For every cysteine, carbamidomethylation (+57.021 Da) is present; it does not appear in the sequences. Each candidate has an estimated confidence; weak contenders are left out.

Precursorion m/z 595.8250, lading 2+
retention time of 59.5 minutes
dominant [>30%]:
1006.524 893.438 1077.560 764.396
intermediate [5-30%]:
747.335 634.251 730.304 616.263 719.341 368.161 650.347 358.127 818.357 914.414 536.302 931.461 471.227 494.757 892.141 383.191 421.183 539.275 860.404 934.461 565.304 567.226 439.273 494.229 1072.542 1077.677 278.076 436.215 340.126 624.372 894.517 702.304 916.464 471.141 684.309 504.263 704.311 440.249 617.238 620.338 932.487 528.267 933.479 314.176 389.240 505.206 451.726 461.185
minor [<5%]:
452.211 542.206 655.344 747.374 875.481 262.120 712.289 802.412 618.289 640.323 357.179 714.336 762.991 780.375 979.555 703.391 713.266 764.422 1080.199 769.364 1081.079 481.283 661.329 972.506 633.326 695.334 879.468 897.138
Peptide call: IALENNFEIK
Confidence in the match: very strong, 99%
Next best: n/a
Mods: none
Elemental formula: C54H87N13O17
Explained intensity: 46%
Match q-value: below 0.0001
Measured neutral mass: 1189.635 Da
Order not fixed by the main ion series: I9-K10
Peak assignments:
NF internal 262.12
LEN internal 357.18
y3 389.24
y8-H2O++ 494.76
ENNF internal 505.21
y5-NH3 633.33
y5 650.35
b6 655.34
y6-NH3 747.37
y6 764.40
b7 802.41
y7 893.44
b8 931.46
y8 1006.52
y9 1077.56

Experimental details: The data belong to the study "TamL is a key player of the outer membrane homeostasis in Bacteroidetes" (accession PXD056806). The sample comes from Flavobacterium johnsoniae. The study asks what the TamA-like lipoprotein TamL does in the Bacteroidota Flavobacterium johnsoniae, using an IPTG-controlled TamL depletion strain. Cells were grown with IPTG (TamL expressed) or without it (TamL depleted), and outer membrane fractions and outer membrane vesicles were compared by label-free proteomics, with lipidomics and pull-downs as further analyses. Recorded for this sample: medium: CYE medium. Digestion protease: trypsin. Recorded on timsTOF Pro.